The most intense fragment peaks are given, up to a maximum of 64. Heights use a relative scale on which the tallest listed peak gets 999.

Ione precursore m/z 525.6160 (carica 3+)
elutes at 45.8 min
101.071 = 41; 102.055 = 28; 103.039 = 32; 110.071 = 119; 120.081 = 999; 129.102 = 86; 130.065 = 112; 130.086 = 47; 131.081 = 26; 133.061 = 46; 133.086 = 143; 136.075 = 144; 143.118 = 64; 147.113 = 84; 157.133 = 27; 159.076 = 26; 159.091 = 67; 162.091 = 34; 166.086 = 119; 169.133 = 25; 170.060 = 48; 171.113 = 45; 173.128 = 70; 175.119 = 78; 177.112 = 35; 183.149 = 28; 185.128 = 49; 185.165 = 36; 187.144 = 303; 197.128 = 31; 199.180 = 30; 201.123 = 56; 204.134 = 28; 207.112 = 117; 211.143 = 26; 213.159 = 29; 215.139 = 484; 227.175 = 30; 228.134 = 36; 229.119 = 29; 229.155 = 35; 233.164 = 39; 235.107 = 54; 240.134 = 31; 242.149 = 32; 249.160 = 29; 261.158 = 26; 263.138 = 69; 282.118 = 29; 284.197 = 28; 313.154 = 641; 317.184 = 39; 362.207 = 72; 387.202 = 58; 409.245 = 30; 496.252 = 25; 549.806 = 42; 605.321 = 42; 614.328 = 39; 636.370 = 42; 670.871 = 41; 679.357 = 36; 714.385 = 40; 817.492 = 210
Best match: FSIESGHPTFALIR (0.90)
PTMs: none; Precursor mass error: +0.6 ppm; Share of listed intensity explained: 33%; Cleavages seen: 6 of 13
Interpreted peaks: {"immonium E": 102.055, "immonium H": 110.071, "immonium F": 120.081, "y1": 175.119, "a2": 207.112, "b2": 235.107, "int. SGH": 282.118, "y10(2+)": 549.806, "y11-H2O(2+)": 605.321, "y11(2+)": 614.328, "y12(2+)": 670.871, "y13(2+)": 714.385, "y7": 817.492}

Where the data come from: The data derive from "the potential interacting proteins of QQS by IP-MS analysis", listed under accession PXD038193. Species sampled: Arabidopsis thaliana. Conditions of this sample: material: anthers; time: flower stage 12-15; genotype: QQS overexpression (35S:QQS-Flag); extract: anti-FLAG immunoprecipitation. The digesting enzyme was trypsin. Data were collected with HCD fragmentation on LTQ.